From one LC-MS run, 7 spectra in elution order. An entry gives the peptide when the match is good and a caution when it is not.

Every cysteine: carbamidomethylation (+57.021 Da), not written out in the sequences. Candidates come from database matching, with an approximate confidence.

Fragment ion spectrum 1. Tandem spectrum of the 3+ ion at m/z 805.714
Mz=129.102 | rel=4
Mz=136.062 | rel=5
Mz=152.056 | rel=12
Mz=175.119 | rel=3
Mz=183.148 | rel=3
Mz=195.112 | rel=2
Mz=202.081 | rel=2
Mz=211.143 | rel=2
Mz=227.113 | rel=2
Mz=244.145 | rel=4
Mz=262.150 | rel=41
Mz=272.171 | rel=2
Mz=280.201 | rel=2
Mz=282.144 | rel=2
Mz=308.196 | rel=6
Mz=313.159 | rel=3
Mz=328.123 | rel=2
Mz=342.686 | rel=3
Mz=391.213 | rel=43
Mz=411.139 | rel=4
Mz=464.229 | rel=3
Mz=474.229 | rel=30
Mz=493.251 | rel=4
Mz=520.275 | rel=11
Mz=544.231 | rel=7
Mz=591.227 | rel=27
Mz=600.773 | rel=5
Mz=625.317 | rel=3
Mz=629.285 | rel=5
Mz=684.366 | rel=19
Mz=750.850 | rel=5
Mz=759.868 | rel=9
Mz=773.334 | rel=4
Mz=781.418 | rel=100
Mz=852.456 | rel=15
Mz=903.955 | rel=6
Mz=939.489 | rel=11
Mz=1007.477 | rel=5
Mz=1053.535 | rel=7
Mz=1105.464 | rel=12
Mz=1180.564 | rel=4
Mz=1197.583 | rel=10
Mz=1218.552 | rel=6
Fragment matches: 175.119 is y1 +R; 262.150 is y2 +S; 474.229 is y4 +PD; 684.366 is y6 +PI; 342.686 is y6^2; 781.418 is y7 +P; 391.213 is y7^2; 852.456 is y8 +A; 939.489 is y9 +S; 1053.535 is y10 +N; 1197.583 is y12 +GS; 903.955 is y19^2; 411.139 is b3 +SRS[Phospho]; 1105.464 is b11; 1218.552 is b12 +L; 1180.564 is y12-17; 227.113 is b2-17; 313.159 is b3-98; 591.227 is b5-18; 544.231 is b11-18^2; 600.773 is b12-18^2; 629.285 is b13-18^2; 773.334 is b16-18^2; 183.148 is internal PI-28; 195.112 is internal PP; 202.081 is internal SN; 211.143 is internal PI; 282.144 is internal PPS; 308.196 is internal PPI; 520.275 is internal PPIPD
Proposed sequence: SRS[Phospho]PTPPSSAGLGSNSAPPIPDSR
Reliability: 0.95
Competing matches: nothing close
Calculated mass: 2414.1227 Da
Protein's organism: Homo sapiens
Residues whose order the peaks leave open: S1-S3, P4-T5, P6-G11, G13-S14, P19-I20, P21-D22

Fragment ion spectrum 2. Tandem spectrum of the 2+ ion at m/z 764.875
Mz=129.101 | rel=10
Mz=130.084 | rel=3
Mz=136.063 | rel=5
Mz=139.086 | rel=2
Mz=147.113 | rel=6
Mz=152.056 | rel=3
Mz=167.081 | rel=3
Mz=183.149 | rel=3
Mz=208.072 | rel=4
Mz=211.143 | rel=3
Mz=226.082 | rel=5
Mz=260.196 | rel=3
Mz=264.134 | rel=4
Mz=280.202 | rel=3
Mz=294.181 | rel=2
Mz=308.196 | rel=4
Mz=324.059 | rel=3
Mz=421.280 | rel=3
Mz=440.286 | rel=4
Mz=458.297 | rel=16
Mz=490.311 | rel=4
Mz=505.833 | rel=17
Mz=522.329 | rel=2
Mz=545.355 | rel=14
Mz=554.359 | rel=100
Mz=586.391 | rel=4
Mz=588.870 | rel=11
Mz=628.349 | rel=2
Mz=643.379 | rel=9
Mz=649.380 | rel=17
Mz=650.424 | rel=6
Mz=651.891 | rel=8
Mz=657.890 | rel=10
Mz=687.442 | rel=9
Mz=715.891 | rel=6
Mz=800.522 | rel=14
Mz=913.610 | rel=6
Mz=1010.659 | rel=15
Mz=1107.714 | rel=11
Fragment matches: 147.113 is y1 +K; 260.196 is y2 +L; 458.297 is y4 +PT; 586.391 is y5 +K; 687.442 is y6 +T; 800.522 is y7 +L; 913.610 is y8 +I; 1010.659 is y9 +P; 505.833 is y9^2; 1107.714 is y10 +P; 554.359 is y10^2; 129.101 is y1-18; 130.084 is y1-17; 440.286 is y4-18; 545.355 is y10-18^2; 588.870 is y11-98^2; 324.059 is b3-98; 715.891 is precursor-98^2; 183.149 is internal PI-28; 211.143 is internal PI; 308.196 is internal PPI; 421.280 is internal PPIL; 522.329 is internal PPILT; 650.424 is internal PPILTK
Proposed sequence: S[Phospho]SS[Phospho]PPILTKPTLK
Reliability: 0.50
Competing matches: SS[Phospho]S[Phospho]PPILTKPTLK (0.45)
Protein's organism: Homo sapiens

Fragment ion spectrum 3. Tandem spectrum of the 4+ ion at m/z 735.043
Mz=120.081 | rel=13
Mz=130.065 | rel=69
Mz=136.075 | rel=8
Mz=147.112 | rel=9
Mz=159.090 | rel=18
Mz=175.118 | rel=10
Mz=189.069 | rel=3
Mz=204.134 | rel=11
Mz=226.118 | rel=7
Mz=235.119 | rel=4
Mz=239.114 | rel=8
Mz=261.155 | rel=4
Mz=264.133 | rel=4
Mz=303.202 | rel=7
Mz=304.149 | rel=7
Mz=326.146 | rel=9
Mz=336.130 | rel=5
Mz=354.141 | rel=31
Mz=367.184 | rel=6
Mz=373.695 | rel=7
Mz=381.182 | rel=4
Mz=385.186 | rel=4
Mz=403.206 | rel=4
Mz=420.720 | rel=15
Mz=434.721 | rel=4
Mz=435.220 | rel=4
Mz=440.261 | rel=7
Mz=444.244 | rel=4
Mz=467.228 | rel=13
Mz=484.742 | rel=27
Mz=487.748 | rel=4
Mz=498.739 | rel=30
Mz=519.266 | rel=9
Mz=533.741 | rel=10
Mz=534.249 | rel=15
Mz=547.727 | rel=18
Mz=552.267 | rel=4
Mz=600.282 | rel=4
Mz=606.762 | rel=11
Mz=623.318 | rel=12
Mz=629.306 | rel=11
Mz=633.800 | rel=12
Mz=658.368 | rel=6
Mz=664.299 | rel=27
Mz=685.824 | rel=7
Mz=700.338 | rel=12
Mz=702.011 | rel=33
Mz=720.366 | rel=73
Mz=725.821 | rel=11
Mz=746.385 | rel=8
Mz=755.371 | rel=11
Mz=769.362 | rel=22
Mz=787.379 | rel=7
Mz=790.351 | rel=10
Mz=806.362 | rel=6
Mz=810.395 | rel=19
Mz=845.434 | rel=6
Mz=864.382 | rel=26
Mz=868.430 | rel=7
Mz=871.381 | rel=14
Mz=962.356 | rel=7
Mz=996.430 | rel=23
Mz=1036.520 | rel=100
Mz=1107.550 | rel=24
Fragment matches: 147.112 is y1 +K; 261.155 is y2 +N; 746.385 is y6; 373.695 is y6^2; 487.748 is y8^2 +ID; 552.267 is y9^2 +E; 633.800 is y10^2 +Y; 725.821 is y12-98^2; 790.351 is y13-98^2; 226.118 is b2-17; 120.081 is imm. F; 136.075 is imm. Y; 159.090 is imm. W
Proposed sequence: KNTFTAWS[Phospho]DEES[Phospho]DYEIDDRDVNK
Reliability: 0.40
Competing matches: KNTFT[Phospho]AWSDEES[Phospho]DYEIDDRDVNK (0.35); KNT[Phospho]FTAWSDEES[Phospho]DYEIDDRDVNK (0.15)
Protein's organism: Homo sapiens

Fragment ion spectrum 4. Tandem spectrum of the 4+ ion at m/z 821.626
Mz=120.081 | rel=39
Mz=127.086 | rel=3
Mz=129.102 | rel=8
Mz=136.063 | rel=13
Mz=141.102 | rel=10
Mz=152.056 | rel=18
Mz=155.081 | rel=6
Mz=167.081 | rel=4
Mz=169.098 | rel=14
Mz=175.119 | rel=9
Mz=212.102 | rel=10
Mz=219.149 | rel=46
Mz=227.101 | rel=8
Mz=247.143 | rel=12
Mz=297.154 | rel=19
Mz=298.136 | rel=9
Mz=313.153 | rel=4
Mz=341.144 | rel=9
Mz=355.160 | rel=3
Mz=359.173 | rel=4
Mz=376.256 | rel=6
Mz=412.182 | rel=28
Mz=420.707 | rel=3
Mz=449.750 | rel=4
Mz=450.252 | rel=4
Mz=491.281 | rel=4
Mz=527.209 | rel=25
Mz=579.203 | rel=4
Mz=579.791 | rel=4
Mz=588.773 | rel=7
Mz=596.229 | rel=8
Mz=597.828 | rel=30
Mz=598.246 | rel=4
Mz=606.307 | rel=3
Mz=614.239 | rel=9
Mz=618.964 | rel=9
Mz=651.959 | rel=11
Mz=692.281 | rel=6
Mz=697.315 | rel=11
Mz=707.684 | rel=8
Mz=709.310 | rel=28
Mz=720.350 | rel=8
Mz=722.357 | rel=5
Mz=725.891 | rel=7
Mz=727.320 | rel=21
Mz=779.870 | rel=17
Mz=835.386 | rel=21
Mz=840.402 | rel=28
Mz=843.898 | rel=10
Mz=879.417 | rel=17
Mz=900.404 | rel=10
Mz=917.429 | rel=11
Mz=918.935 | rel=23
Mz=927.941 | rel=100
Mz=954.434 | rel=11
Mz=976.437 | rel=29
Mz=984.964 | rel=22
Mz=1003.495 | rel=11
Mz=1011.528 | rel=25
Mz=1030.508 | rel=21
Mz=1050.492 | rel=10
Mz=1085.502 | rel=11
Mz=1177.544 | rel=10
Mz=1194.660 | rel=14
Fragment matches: 376.256 is y3 +KTK; 491.281 is y4 +D; 606.307 is y5 +D; 720.350 is y6 +N; 247.143 is b2 +FV; 129.102 is y1-18; 917.429 is y8-98; 1030.508 is y9-98; 579.791 is y10-98^2; 722.357 is y13-98^2; 779.870 is y14-98^2; 843.898 is y15-98^2; 879.417 is y16-98^2; 927.941 is y17-98^2; 984.964 is y18-98^2; 1050.492 is y19-98^2; 219.149 is a2; 297.154 is internal PAQ; 298.136 is internal PAE; 359.173 is internal LMN; 412.182 is internal PAEN; 527.209 is internal PAEND; 598.246 is internal PAQDGE; 614.239 is internal PAENDS; 120.081 is imm. F
Proposed sequence: FVPAENDSILMNPAQDGEVQLS[Phospho]QNDDKTK
Reliability: 0.99
Competing matches: nothing close
Calculated mass: 3282.4752 Da
Protein's organism: Homo sapiens
Residues whose order the peaks leave open: F1-V2, P3-Q23, K27-K29

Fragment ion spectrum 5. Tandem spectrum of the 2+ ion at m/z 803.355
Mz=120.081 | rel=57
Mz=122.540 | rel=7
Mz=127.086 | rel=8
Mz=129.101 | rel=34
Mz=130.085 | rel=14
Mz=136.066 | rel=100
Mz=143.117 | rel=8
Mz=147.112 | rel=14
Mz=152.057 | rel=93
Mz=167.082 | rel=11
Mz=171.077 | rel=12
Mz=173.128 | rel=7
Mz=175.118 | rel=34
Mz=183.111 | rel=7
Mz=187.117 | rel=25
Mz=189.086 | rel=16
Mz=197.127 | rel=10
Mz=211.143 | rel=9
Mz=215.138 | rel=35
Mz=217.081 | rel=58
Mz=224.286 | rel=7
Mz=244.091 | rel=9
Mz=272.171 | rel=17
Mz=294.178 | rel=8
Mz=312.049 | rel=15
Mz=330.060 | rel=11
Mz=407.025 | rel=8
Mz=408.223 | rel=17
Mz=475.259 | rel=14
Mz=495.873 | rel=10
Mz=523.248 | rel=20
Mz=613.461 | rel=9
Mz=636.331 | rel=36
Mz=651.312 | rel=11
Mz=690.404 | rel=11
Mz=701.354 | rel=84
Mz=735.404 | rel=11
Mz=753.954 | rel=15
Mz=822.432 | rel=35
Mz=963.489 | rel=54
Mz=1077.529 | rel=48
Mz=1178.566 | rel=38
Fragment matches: 147.112 is y1 +K; 294.178 is y2 +F; 408.223 is y3 +N; 523.248 is y4 +D; 636.331 is y5 +L; 735.404 is y6 +V; 822.432 is y7 +S; 217.081 is b2 +SE; 129.101 is y1-18; 130.085 is y1-17; 1077.529 is y10-98; 1178.566 is y11-98; 189.086 is a2; 120.081 is imm. F
Proposed sequence: SELTDS[Phospho]ASVLDNFK
Reliability: 0.85
Competing matches: SELT[Phospho]DSASVLDNFK (0.15)
Calculated mass: 1604.6971 Da
Protein's organism: Homo sapiens
Residues whose order the peaks leave open: S1-E2, L3-A7

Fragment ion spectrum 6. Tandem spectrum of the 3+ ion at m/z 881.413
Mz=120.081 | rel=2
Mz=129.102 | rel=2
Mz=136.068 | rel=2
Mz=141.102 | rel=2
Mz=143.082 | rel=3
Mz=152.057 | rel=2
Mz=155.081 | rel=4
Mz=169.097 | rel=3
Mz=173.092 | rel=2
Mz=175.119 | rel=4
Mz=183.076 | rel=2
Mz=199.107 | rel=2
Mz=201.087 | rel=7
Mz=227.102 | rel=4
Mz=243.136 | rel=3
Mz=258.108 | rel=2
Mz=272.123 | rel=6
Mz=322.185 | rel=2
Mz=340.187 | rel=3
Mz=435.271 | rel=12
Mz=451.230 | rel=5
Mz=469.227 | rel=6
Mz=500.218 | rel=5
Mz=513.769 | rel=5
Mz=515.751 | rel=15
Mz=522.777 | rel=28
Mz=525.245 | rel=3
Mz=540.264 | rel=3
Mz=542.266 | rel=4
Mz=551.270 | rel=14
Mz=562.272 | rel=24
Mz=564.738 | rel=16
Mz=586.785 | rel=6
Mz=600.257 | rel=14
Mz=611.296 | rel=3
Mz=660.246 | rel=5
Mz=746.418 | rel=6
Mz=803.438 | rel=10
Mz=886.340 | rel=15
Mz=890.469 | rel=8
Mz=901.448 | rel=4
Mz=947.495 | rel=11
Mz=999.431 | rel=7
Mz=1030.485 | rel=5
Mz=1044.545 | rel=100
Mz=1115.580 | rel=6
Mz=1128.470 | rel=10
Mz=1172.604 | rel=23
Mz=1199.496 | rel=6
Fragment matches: 175.119 is y1 +R; 322.185 is y2 +F; 435.271 is y3 +L; 746.418 is y6 +PVD; 803.438 is y7 +G; 890.469 is y8 +S; 947.495 is y9 +G; 1044.545 is y10 +P; 522.777 is y10^2; 1115.580 is y11 +A; 1172.604 is y12 +G; 660.246 is b5; 886.340 is b7 +PE; 999.431 is b8 +L; 500.218 is b8^2; 1128.470 is b9 +E; 564.738 is b9^2; 1199.496 is b10 +A; 600.257 is b10^2; 513.769 is y10-18^2; 562.272 is b5-98; 901.448 is b8-98; 451.230 is b8-98^2; 1030.485 is b9-98; 515.751 is b9-98^2; 551.270 is b10-98^2; 586.785 is b11-98^2; 141.102 is internal AP-28; 143.082 is internal AA; 155.081 is internal PG; 169.097 is internal AP; 173.092 is internal EA-28; 183.076 is internal EA-18; 199.107 is internal PE-28; 201.087 is internal EA; 227.102 is internal PE; 243.136 is internal EL; 258.108 is internal EAG; 272.123 is internal EAA; 340.187 is internal LPE; 469.227 is internal PELE; 540.264 is internal PELEA; 120.081 is imm. F
Proposed sequence: HQNS[Phospho]LPELEAAEAGAPGSGPVDLFR
Reliability: 0.99
Competing matches: nothing close
Calculated mass: 2641.2174 Da
Protein's organism: Homo sapiens
Residues whose order the peaks leave open: H1-L5, P6-E7, A11-A13, P20-D22

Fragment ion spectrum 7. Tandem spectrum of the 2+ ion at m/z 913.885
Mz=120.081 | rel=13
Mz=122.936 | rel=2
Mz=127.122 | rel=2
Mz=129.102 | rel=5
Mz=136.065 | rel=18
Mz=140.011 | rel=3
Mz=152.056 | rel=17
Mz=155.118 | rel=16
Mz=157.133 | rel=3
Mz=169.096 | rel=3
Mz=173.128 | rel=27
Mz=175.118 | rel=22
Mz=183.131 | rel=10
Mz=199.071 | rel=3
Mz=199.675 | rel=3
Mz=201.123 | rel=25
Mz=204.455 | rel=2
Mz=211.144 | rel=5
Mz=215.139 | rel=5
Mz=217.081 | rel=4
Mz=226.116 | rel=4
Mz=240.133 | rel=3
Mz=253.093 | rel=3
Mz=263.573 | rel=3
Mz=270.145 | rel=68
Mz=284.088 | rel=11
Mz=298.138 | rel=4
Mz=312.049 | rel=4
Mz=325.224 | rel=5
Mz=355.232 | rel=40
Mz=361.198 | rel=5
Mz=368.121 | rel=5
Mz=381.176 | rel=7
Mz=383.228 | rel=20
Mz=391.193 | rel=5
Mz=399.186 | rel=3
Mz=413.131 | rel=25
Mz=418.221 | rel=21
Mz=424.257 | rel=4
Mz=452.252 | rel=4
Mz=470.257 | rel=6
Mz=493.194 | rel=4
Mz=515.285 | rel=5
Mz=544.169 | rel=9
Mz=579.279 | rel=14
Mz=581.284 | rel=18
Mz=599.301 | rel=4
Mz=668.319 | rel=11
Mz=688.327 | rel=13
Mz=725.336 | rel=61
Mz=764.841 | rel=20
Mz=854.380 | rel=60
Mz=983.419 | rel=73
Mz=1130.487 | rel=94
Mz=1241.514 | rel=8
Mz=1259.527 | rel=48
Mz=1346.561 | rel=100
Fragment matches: 175.118 is y1 +R; 361.198 is y2 +W; 418.221 is y3 +G; 581.284 is y4 +Y; 668.319 is y5 +S; 725.336 is y6 +G; 854.380 is y7 +E; 983.419 is y8 +E; 1130.487 is y9 +F; 1259.527 is y10 +E; 1346.561 is y11 +S; 201.123 is b2 +SL; 368.121 is b3 +S[Phospho]; 1241.514 is y10-18; 764.841 is y13-98^2; 270.145 is b3-98; 383.228 is b4-98; 470.257 is b5-98; 599.301 is b6-98; 173.128 is a2; 199.071 is internal SE-18; 217.081 is internal SE; 493.194 is internal SEFE; 120.081 is imm. F
Proposed sequence: SLS[Phospho]LSEFEEGSYGWR
Reliability: 0.99
Competing matches: nothing close
Calculated mass: 1825.7560 Da
Protein's organism: Homo sapiens
Residues whose order the peaks leave open: S1-L2

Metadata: The sample under study is from Homo sapiens. Sample conditions: material: cancer cell line. Enzyme used for proteolysis: trypsin. MS instrument: Q Exactive Plus.